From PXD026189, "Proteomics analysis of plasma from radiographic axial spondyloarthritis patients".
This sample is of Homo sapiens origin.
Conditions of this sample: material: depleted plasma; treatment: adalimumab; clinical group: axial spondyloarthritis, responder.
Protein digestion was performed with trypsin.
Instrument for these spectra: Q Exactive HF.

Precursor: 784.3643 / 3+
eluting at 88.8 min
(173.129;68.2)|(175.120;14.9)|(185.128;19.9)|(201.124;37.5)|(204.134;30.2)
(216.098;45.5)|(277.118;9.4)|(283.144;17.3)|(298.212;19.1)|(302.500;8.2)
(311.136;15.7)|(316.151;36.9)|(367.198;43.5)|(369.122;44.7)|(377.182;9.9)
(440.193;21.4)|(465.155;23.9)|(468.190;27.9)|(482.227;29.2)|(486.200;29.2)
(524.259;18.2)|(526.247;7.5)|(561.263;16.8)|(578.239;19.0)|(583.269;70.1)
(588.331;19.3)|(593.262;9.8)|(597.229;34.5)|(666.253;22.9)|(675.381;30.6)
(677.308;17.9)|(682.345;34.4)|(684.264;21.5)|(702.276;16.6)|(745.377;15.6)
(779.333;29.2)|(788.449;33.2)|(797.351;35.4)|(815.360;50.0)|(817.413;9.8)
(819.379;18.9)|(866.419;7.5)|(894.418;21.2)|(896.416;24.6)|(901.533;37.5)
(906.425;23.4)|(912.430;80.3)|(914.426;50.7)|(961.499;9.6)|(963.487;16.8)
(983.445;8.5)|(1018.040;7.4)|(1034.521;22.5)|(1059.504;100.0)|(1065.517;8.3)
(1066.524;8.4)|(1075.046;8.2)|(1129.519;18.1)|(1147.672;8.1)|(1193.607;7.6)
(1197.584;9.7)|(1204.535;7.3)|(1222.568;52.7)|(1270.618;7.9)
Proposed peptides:
  EPC(cam)VESLVSQYFQ(deam)TVTDYGK, probability 98%
PTMs: carbamidomethylation on C3 and deamidation on Q13 | Elemental formula: C104H155N23O37S | Precursor mass error: +1.5 ppm | Matched intensity: 65%
What each peak is:
ion	m/z
internal-SL-CO	173.129
internal-SL	201.124
y2	204.134
internal-SQ	216.098
internal-FQ(deam)	277.118
internal-YF-CO	283.144
internal-YF	311.136
internal-VES	316.151
y3	367.198
b3-H2O	369.122
b4-H2O	468.190
y4	482.227
b4	486.200
y5	583.269
b5-H2O	597.229
y6	682.345
b6-H2O	684.264
b6	702.276
b7-H2O	797.351
b7	815.360
y8-H2O	894.418
b8-H2O	896.416
y8	912.430
b8	914.426
b9-H2O	983.445
y9	1059.504
b10	1129.519
y10-H2O	1204.535
y10	1222.568